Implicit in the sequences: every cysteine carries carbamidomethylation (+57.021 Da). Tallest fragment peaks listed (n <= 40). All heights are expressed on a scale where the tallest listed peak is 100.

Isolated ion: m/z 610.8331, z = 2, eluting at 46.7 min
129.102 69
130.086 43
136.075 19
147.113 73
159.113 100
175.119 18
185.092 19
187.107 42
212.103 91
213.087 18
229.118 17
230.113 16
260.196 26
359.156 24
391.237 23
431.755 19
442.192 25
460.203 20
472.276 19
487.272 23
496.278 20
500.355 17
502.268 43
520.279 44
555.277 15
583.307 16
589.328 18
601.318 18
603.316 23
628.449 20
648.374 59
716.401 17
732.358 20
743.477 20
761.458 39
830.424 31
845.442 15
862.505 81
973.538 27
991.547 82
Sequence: [Carbamyl]-SVETLKEMIK (almost certain)
Modifications: carbamylation on the N-terminus | Error: +2.8 ppm | Intensity explained: 70% | Bond coverage: 8 of 9 | Protein: Pyruvate kinase PKM (PKM, P14618) | Organism: Homo sapiens | Residues the ladder does not order: S1-V2
Fragment ions:
- y1, 147.113
- y2, 260.196
- y3, 391.237
- y4, 520.279
- y5, 648.374
- y6, 761.458
- y7, 862.505
- y7++, 431.755
- y8, 991.547
- y8++, 496.278
- b2, 230.113
- b3, 359.156
- b4, 460.203
- b7, 830.424
- y1-H2O, 129.102
- y1-NH3, 130.086
- y4-H2O, 502.268
- y8-H2O, 973.538
- y8-H2O++, 487.272
- b2-H2O, 212.103
- b4-H2O, 442.192
- b5-H2O, 555.277
- internal VE, 229.118
- internal ETLK, 472.276

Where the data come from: organism=Homo sapiens. Proteins were proteolysed with trypsin. Fragmented using HCD.